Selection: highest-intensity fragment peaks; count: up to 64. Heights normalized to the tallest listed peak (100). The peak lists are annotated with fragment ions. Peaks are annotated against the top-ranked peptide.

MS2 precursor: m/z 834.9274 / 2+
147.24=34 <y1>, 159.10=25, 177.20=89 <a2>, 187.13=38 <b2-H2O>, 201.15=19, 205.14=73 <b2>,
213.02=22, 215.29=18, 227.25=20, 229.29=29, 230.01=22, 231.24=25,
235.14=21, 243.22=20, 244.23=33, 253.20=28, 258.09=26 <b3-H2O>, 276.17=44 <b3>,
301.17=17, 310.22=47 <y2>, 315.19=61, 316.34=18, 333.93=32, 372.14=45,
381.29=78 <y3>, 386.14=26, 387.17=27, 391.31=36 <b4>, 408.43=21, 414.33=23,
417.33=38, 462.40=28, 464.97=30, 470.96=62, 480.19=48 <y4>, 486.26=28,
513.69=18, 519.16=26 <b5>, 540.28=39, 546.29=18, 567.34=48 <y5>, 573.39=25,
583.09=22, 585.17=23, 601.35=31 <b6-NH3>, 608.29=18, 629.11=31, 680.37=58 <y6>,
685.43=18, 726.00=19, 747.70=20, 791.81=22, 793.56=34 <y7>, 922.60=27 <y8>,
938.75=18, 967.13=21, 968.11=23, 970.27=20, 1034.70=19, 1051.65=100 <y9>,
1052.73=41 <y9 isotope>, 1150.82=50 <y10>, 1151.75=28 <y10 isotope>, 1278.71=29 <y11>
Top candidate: GFADQVEEILSVAYK
Certainty: 99%
Other contenders: none
Elemental formula: C76H117N17O25 | Theoretical neutral mass: 1667.8407 Da | Protein's organism: Homo sapiens | Peptide ends: one end was not made by the enzyme

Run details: Taxonomy: Homo sapiens. Experimental condition: strain: U2OS; material: whole cell extract; treatment: paclitaxel (mitotic arrest); dose: 1 µg/ml; time: 18 h; extract: anti-GFP affinity purification, on-bead digest. Proteolytic enzyme: trypsin. Measured on Orbitrap Fusion. Fragment masses are of low resolution, good to about 0.5 m/z.